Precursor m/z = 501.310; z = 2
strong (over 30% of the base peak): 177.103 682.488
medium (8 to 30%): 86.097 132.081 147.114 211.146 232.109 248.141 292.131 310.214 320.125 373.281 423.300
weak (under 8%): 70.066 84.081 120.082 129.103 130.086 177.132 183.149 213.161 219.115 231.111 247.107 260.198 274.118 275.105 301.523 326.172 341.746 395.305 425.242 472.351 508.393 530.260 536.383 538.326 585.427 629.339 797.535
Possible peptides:
  [Carbamidomethyl]-FDPLVILK - moderate
  FD[Carbamidomethyl]PLVILK - very weak
The doubt is over which residue is modified.
Neutral mass: 1000.605 Da
Identified fragments under the best match:
70.066  imm. P
84.081  imm. K-NH3
86.097  imm. L/I
120.082  imm. F
129.103  y1-H2O
130.086  y1-NH3
147.114  y1
177.103  a1
183.149  internal PL-CO
211.146  internal PL
213.161  internal LV
260.198  y2
292.131  a2
310.214  internal PLV
320.125  b2
326.172  internal DPL
341.746  y6++
373.281  y3
423.300  internal PLVI
425.242  internal DPLV
472.351  y4
530.260  b4
536.383  internal PLVIL
585.427  y5
629.339  b5
682.488  y6

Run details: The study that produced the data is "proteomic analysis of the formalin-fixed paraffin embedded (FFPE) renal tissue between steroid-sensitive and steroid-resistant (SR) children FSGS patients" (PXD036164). Species sampled: Homo sapiens. Recorded for this sample: material: kidney biopsy, formalin-fixed paraffin-embedded; clinical group: focal segmental glomerulosclerosis (children). Cleaved with trypsin. Tandem mass spectra were obtained on Q Exactive HF by means of HCD fragmentation.